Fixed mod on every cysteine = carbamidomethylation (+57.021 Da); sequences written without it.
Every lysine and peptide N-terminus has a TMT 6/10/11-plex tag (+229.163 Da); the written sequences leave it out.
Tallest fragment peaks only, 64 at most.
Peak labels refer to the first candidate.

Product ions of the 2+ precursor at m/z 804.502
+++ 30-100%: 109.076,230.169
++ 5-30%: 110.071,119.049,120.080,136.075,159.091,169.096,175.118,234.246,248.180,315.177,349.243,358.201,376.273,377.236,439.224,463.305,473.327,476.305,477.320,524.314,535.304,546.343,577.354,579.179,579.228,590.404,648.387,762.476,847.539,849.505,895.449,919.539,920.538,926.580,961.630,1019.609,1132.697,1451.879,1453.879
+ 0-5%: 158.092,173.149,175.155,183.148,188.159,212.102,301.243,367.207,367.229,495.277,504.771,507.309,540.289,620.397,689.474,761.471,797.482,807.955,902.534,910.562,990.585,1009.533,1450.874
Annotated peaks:
ion	m/z
y1 +K	376.273
y2 +T	477.320
y3 +I	590.404
y4 +V	689.474
y6 +SA	847.539
b1 +F	377.236
b3 +GT	535.304
b4 +L	648.387
b5 +L	761.471
b7 +SA	919.539
a1	349.243
a3	507.309
a4	620.397
immonium F	120.080
whole tag	230.169
Proposed sequence: FGTLLSAVITK
Match probability: 90%
Calculated monoisotopic mass: 1607.0064 Da
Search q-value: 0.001
Protein: E3 ubiquitin-protein ligase RNF213 (Rnf213, E9Q555)
Protein positions: 998-1008
Protein's organism: Mus musculus

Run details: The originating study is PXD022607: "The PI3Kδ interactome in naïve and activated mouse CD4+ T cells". Sample species: Mus musculus. Experimental condition: material: CD4+ T cell blasts; extract: streptavidin affinity purification; mixed: p110δ-AviTag vs control pull-down, unstimulated vs TCR-stimulated. The digest was prepared with trypsin. Acquisition details: instrument Q Exactive Plus, fragmentation HCD.